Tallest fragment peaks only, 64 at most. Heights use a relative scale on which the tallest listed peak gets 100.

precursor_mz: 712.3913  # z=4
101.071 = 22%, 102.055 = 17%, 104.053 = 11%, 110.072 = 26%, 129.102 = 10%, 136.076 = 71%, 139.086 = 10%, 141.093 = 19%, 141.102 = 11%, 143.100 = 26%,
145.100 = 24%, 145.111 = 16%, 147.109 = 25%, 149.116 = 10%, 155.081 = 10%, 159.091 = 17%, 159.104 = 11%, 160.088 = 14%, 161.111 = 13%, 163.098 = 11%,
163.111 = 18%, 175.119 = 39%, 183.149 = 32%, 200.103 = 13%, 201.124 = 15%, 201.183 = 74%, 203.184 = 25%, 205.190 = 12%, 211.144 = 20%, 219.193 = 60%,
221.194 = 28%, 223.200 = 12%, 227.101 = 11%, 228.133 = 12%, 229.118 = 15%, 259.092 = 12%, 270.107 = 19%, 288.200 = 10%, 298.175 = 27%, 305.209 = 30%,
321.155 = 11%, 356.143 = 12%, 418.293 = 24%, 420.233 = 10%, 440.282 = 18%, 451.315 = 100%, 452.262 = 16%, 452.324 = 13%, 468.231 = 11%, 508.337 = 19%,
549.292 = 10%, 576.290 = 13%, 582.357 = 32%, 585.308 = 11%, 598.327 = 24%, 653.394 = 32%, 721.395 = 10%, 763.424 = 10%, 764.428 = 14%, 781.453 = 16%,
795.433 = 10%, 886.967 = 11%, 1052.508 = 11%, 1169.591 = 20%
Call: (+304.21)-ETYN(+0.98)SLGVPISSTVQAIQAMK(+304.21)
Estimated probability: 75%
Also possible: something else 25%
Measured neutral mass: 2845.536 Da
Marked peaks: 101.071 -> Q immonium, 102.055 -> E immonium, 104.053 -> M immonium, 136.076 -> Y immonium, 298.175 -> int. PIS, 305.209 -> tag ion, 451.315 -> y1, 582.357 -> y2, 653.394 -> y3, 764.428 -> y4-NH3, 781.453 -> y4, 1052.508 -> b7-H2O, 1169.591 -> b8

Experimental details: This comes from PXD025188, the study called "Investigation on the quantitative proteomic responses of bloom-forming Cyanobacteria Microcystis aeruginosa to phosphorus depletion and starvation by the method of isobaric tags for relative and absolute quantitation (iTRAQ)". Species sampled: Microcystis aeruginosa. Recorded for this sample: strain: FACHB-905; material: cells; medium: BG-11 with varied phosphorus; time: 7 days; mixed conditions: phosphorus 5.4 mg/L (2 replicates), 0.054 mg/L (3 replicates), 0 mg/L (3 replicates); fraction: SCX fraction 10. Digested with trypsin. For these measurements the instrument was Q Exactive HF and fragmentation was done by HCD.